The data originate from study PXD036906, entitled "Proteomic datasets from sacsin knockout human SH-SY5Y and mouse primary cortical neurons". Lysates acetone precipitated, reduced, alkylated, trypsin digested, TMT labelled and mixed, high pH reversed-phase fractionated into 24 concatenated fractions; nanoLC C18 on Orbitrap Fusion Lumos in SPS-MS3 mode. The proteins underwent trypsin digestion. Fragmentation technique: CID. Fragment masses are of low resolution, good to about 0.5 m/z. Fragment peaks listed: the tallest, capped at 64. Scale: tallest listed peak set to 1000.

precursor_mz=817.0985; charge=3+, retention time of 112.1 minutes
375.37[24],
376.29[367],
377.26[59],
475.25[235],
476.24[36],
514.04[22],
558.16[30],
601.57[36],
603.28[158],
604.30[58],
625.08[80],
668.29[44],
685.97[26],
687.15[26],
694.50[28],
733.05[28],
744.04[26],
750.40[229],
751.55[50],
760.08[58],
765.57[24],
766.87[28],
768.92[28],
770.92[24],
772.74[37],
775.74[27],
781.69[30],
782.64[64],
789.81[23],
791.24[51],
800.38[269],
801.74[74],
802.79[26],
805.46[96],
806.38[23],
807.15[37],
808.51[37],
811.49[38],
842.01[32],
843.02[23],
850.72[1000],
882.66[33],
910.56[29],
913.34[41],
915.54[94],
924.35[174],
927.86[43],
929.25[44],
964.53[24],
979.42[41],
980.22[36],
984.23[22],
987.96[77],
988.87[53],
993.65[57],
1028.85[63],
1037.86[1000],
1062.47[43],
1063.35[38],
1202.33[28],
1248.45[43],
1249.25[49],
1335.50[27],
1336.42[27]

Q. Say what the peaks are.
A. b13++ 850.72; b16++ 1037.86; y1 376.29; y11++ 800.38; y2 475.25; y4 750.40; b14++ 924.35; y3 603.28; b9++ 625.08; b15++ 987.96; y1 13C 377.26; y3 13C 604.30; y4 13C 751.55; b8 1062.47; b9 1248.45; y5 913.34; y2 13C 476.24; y9++ 694.50; b10 13C 1336.42; b10 1335.50

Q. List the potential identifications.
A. (+229.16)-LSLGSYPDWSSNYFQVK(+229.16) (0.99)

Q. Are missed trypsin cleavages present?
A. None.

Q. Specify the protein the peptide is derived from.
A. FAD synthase (Flad1, Q8R123), residues 213 to 229.

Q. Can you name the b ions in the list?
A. b8, b9, b10, b13, b14, b15 and b16.

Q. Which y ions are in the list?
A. y1, y2, y3, y4, y5, y9 and y11.